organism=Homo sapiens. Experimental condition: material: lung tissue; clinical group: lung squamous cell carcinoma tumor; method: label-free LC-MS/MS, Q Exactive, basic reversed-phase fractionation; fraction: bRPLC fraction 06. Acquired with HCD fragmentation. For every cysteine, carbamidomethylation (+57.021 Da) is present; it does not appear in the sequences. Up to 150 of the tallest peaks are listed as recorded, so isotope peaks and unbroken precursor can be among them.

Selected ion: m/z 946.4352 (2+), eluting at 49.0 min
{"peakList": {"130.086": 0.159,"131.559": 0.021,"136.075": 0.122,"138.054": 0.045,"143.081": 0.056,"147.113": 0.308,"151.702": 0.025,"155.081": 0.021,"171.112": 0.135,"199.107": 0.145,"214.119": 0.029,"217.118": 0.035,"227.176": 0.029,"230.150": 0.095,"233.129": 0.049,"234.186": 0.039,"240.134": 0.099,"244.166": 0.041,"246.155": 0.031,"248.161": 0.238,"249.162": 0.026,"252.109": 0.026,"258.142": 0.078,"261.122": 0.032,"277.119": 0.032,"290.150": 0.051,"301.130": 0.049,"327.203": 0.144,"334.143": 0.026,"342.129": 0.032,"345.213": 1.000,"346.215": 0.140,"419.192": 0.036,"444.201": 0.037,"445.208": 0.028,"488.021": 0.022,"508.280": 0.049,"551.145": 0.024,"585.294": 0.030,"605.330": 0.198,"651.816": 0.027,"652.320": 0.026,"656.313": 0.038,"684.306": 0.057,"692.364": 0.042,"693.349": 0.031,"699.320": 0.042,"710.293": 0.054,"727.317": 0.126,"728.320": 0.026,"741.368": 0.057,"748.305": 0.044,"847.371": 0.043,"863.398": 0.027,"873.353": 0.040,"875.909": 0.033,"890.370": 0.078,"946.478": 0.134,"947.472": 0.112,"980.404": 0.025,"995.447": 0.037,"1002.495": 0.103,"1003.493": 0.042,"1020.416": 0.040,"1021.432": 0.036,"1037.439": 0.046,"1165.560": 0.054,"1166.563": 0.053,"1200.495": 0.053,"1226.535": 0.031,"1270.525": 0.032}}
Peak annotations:
y1 147.113
y2 248.161
y3 345.213
y4 508.280
y5 605.330
y6 692.364
y8 1002.495
y9 1165.560
y10^2 651.816
b1 143.081
b2 290.150
b3 419.192
b6 727.317
b7 890.370
b8 1037.439
b9 1200.495
y1-NH3 130.086
y2-H2O 230.150
y3-H2O 327.203
b6-NH3 710.293
b7-NH3 873.353
b8-NH3 1020.416
b10-NH3 1270.525
a6 699.320
internal PT-CO 171.112
internal PT 199.107
internal PY-CO 233.129
internal NH 252.109
internal PY 261.122
internal FE 277.119
internal HY 301.130
internal SPYP 445.208
imm. Y 136.075
y2 13C 249.162
y3 13C 346.215
y10^2 13C 652.320
b6 13C 728.320
y8 13C 1003.493
y9 13C 1166.563
Best candidate: [+43.0058]-VFEGNHYFYSPYPTK [99%]
Formula: C91H118N20O25; Precursor error: -1.0 ppm; Source protein: Dolichyl-diphosphooligosaccharide--protein glycosyltransferase subunit 1 (RPN1, P04843); Stretches of unproven order: G4-N5